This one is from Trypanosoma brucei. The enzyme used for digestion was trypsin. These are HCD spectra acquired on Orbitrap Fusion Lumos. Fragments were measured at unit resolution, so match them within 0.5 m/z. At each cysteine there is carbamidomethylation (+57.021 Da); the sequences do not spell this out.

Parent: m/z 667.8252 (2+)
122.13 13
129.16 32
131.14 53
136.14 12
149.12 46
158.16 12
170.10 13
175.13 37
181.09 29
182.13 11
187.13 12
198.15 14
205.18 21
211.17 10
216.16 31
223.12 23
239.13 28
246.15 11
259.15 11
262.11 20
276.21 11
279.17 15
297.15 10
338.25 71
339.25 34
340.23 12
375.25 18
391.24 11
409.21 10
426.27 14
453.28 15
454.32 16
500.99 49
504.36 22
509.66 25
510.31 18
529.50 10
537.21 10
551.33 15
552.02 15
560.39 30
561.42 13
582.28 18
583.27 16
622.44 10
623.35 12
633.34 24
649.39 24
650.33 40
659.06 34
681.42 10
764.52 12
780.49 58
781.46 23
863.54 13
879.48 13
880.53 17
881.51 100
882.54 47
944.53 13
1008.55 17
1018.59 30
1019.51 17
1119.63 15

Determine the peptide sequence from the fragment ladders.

The precursor's neutral mass is 1333.636 Da, given m/z 667.8252 and charge 2+.

Stepping through the y ions from the C-terminus, beginning from water plus a proton (19.018):
y1 175.13: +156.11 = R
y2 276.21: +101.08 = T
y3 375.25: +99.04 = V
y4 504.36: +129.11 = E
y5 633.34: +128.98 = E
y6 780.49: +147.15 = F
y7 881.51: +101.02 = T
y8 1018.59: +137.08 = H
y9 1119.63: +101.04 = T
Last y ion to whole peptide (MH+): 215.01 = a gap consistent with K/Q + S, or N + T

Here is the b series, read from the N-terminus and starting from a proton (1.007):
b2 216.16: +215.15 = a gap consistent with K/Q + S, or N + T
b4 454.32: +238.16 = a gap consistent with H + T

These steps get as far as <gap 215.15>THTFEEVTR, leaving the gaps open.

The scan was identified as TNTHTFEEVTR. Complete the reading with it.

- TN: calculated 215.091, observed 215.15
Its calculated mass is 1333.626 Da, and the precursor gives 1333.636.

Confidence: 99%
Fragment ions: 158.16 [y1-NH3+], 175.13 [y1+], 198.15 [b2-H2O+], 216.16 [b2+], 276.21 [y2+], 375.25 [y3+], 426.27 [a4+], 454.32 [b4+], 504.36 [y4+], 537.21 [b5-H2O+], 560.39 [y9++], 633.34 [y5+], 659.06 [p-H2O++], 780.49 [y6+], 781.46 [y6+ iso1], 881.51 [y7+], 882.54 [y7+ iso1], 1018.59 [y8+], 1019.51 [y8+ iso1], 1119.63 [y9+]